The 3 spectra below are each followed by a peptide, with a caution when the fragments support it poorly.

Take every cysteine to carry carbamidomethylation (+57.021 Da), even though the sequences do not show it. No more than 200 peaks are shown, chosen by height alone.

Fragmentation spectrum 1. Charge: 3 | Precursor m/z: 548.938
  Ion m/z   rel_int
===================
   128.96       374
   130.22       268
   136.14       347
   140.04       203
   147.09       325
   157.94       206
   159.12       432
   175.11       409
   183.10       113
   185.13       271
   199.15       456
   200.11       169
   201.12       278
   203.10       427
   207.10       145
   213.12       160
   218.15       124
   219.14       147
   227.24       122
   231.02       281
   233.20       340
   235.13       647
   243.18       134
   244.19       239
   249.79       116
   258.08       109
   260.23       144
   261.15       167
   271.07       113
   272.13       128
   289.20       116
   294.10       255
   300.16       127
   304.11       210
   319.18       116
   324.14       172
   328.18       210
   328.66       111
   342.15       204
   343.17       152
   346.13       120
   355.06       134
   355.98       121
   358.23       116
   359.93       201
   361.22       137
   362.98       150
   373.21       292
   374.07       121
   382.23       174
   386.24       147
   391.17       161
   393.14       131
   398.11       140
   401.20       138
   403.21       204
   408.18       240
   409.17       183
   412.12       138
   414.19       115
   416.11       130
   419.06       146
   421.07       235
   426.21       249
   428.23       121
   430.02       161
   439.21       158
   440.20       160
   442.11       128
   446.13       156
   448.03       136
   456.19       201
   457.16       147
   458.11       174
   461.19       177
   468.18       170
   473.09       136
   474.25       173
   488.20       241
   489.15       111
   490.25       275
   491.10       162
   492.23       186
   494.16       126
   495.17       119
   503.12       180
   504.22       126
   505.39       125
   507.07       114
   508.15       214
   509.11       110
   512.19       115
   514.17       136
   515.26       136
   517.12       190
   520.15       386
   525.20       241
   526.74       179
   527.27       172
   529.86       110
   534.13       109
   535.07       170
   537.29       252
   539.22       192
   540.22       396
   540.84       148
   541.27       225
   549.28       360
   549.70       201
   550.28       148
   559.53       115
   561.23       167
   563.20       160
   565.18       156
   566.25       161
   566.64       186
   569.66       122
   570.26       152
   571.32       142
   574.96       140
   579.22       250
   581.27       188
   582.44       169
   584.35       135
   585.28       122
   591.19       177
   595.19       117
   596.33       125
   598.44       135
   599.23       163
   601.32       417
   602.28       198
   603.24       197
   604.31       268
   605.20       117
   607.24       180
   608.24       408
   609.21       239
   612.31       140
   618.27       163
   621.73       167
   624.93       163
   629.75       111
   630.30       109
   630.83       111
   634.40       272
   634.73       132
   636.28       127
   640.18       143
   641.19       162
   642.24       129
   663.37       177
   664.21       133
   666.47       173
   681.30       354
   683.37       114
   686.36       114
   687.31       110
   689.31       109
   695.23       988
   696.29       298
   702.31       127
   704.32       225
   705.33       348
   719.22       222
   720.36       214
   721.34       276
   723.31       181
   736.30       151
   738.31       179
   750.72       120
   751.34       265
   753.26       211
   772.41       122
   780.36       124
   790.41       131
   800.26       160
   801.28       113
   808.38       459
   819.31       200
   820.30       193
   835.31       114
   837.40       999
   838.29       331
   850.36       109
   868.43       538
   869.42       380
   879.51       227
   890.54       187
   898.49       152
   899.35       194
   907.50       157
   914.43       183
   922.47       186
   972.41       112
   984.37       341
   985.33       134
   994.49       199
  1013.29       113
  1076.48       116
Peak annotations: 837.40 b7, 695.23 y6, 808.38 y7, 159.12 imm. W, 203.10 a2, 608.24 y5, 233.20 b4++, 838.29 b7 isotope, 147.09 y1, 696.29 y6 isotope, 231.02 b2, 294.10 y2, 537.29 y4, 408.18 y3, 328.18 b3, 994.49 y9, 738.31 b6, 907.50 y8, 300.16 a3
Possible sequences: {"TEPHWSVLSAENFK": 0.99}
Formula: C75H109N19O23
Calculated monoisotopic mass: 1643.7944 Da
Explained intensity: 17%
Residues the ladder does not order: T1-E2

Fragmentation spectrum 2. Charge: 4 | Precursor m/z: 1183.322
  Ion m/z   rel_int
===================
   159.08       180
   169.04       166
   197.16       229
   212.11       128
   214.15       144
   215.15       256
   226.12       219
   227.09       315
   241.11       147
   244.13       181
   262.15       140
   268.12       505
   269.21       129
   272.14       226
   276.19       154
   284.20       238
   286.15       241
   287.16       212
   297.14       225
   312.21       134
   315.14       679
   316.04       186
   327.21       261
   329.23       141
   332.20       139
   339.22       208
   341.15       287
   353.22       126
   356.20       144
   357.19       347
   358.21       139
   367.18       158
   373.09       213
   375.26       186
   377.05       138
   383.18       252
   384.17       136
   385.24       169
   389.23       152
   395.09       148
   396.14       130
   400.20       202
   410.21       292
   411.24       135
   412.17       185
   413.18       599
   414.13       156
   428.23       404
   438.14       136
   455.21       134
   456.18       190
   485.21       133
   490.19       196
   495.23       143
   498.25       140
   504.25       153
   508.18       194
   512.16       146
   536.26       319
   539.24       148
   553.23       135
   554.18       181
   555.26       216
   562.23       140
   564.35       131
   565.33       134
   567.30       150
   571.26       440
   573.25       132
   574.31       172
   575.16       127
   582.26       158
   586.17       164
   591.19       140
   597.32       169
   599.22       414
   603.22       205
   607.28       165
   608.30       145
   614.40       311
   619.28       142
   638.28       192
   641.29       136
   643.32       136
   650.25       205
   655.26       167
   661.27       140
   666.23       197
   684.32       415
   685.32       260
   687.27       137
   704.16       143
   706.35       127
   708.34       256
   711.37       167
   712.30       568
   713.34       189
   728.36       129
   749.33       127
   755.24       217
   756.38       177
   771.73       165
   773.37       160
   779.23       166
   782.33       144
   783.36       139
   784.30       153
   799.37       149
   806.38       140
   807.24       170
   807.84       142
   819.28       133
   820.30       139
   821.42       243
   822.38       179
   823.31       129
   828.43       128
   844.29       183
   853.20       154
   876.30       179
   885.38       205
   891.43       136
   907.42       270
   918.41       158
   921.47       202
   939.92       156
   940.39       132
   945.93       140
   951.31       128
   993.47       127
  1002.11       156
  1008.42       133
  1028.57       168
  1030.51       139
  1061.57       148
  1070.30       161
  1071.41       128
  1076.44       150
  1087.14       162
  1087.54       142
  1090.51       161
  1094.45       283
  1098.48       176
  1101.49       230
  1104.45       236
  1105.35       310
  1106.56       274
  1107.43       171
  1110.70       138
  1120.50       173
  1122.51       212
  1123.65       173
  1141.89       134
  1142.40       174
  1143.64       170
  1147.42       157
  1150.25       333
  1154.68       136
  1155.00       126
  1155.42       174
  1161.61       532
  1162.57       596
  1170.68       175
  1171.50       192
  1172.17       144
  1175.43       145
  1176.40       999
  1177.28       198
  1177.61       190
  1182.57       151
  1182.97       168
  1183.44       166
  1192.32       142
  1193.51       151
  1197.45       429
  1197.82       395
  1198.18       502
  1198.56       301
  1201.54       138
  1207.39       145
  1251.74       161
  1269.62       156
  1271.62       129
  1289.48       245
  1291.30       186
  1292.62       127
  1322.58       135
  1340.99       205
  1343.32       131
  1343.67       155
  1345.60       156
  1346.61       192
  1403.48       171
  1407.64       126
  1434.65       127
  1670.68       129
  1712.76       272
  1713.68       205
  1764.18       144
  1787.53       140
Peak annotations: nothing assigned
Possible sequences: no reliable match

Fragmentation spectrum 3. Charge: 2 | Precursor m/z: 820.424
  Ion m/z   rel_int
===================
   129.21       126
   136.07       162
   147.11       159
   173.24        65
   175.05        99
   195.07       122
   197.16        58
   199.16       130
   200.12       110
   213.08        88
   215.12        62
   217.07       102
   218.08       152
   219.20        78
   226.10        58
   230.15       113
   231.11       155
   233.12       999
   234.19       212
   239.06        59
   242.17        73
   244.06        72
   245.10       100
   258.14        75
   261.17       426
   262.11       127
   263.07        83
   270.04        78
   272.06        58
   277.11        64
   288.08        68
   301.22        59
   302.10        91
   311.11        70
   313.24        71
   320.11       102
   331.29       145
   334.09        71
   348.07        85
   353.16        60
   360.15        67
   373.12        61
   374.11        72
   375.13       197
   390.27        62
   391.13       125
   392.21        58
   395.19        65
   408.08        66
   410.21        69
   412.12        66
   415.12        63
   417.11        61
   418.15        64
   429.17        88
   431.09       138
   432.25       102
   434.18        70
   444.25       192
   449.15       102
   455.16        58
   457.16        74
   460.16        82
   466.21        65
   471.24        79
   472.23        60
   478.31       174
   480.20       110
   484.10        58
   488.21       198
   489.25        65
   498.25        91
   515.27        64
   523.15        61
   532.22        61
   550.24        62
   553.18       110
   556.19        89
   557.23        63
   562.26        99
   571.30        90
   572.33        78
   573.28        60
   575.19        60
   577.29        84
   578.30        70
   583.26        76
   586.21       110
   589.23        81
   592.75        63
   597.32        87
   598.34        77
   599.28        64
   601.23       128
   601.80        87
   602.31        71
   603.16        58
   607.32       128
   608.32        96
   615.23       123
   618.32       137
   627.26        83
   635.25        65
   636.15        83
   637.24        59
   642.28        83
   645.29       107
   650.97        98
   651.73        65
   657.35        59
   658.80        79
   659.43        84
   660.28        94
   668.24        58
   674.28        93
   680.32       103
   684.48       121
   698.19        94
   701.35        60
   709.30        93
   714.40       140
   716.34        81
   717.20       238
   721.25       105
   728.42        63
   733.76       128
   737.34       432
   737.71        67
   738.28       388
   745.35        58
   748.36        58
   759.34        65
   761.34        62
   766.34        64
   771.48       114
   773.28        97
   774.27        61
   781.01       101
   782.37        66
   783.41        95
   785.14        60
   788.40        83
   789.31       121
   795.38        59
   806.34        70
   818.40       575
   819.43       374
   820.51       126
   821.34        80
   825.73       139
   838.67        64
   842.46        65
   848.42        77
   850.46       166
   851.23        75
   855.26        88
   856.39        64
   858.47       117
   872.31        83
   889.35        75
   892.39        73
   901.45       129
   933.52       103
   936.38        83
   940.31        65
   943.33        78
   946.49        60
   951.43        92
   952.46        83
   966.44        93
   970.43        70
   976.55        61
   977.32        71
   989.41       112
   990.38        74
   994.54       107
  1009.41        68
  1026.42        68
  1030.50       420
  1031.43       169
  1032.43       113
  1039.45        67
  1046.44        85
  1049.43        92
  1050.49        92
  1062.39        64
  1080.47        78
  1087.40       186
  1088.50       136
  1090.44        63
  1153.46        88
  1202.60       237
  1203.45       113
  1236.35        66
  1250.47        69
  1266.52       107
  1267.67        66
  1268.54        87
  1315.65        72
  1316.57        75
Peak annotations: nothing assigned
Possible sequences: no confident match

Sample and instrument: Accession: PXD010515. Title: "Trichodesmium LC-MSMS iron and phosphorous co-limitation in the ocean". The sample is from Trichodesmium erythraeum IMS101. Conditions of this sample: strain: IMS101. The proteins were cleaved with trypsin. Measured on Orbitrap Fusion. Fragment m/z values are accurate only to about 0.5.